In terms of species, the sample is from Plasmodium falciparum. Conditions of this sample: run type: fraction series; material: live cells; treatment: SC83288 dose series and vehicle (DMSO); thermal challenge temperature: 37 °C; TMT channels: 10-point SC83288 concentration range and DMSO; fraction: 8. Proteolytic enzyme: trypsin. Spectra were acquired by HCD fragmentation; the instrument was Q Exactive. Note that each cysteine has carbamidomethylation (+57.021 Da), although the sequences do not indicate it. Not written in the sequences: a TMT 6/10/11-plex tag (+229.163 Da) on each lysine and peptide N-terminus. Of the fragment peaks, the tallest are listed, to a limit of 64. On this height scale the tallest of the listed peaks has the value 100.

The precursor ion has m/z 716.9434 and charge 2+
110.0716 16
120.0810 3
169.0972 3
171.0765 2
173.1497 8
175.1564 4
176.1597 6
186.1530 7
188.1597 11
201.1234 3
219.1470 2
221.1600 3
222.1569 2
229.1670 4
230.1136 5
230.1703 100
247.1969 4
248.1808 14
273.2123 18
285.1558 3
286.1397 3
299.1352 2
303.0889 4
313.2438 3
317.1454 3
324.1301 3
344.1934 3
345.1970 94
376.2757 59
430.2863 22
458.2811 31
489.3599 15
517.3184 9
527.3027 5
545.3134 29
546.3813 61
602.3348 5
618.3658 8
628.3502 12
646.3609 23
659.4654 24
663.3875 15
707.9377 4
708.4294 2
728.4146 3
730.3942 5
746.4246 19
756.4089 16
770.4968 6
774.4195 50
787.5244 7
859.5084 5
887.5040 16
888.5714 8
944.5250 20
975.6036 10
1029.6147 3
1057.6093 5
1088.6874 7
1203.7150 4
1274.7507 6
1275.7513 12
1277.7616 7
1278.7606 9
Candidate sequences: {"DLSTQIGLK": "near certain"}
Modifications: only the fixed ones | Formula: C58[13C]8H115N13[15N]2O19 | Intensity explained: 78% | Neutral mass: 1431.872 Da
Annotation: 201.12 = internal LS, 230.11 = internal TQ, 230.17 = intact tag, 299.14 = internal STQ-H2O, 317.15 = internal STQ, 345.20 = b1, 376.28 = y1, 430.29 = a2, 458.28 = b2, 489.36 = y2, 517.32 = a3, 527.30 = b3-H2O, 545.31 = b3, 546.38 = y3, 618.37 = a4, 628.35 = b4-H2O, 646.36 = b4, 659.47 = y4, 707.94 = p-H2O^2, 708.43 = p-NH3^2, 746.42 = a5, 756.41 = b5-H2O, 770.50 = y5-NH3, 774.42 = b5, 787.52 = y5, 859.51 = a6, 887.50 = b6, 888.57 = y6, 944.53 = b7, 975.60 = y7, 1029.61 = a8, 1057.61 = b8, 1088.69 = y8